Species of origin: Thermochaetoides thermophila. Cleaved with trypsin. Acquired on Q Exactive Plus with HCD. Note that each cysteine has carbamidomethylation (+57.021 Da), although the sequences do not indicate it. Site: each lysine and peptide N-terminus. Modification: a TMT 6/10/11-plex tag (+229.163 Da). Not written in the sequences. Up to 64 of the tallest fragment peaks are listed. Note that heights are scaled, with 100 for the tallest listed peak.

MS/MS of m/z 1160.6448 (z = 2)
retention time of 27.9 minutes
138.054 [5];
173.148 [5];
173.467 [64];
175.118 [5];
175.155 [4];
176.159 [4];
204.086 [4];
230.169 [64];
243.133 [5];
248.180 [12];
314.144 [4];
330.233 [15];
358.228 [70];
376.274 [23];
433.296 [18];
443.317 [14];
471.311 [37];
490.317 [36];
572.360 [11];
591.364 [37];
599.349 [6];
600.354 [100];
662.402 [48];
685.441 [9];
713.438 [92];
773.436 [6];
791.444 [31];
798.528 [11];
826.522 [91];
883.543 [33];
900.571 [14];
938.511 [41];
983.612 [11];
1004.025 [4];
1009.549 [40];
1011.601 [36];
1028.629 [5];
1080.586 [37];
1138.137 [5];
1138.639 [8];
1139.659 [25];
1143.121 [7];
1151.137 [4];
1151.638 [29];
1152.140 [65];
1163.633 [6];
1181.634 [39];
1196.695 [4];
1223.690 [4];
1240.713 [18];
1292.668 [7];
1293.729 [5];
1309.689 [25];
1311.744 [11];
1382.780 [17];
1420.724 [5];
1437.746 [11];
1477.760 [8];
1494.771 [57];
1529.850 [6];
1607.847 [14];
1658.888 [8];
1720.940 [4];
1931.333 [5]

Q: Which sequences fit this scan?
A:
#1 QIELLGQQTAAFEATGGK - 0.99

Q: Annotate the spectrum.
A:
230.17 → intact tag
243.13 → internal IE
314.14 → internal GQQ
330.23 → a1
358.23 → b1
376.27 → y1
433.30 → y2
443.32 → a2
471.31 → b2
490.32 → y3
572.36 → a3
591.36 → y4
600.35 → b3
662.40 → y5
685.44 → a4
713.44 → b4
773.44 → y6-H2O
791.44 → y6
798.53 → a5
826.52 → b5
883.54 → b6
938.51 → y7
983.61 → a7
1009.55 → y8
1011.60 → b7
1080.59 → y9
1139.66 → b8
1151.64 → p-H2O 2+
1152.14 → p-NH3 2+
1181.63 → y10
1223.69 → b9-NH3
1240.71 → b9
1292.67 → y11-NH3
1293.73 → b10-H2O
1309.69 → y11
1311.74 → b10
1382.78 → b11
1420.72 → y12-NH3
1437.75 → y12
1494.77 → y13
1529.85 → b12
1607.85 → y14
1658.89 → b13
1720.94 → y15

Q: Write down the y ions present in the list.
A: y1, y2, y3, y4, y5, y6, y7, y8, y9, y10, y11, y12, y13, y14 and y15.

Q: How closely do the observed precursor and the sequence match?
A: That is an error of -3.9 ppm, since the calculated m/z is 1160.6493.

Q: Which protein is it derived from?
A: PH domain-containing protein (CTHT_0043960, G0S8Z2, Chaetomium thermophilum), residues 224 to 241.

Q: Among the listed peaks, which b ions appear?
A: b1, b2, b3, b4, b5, b6, b7, b8, b9, b10, b11, b12 and b13.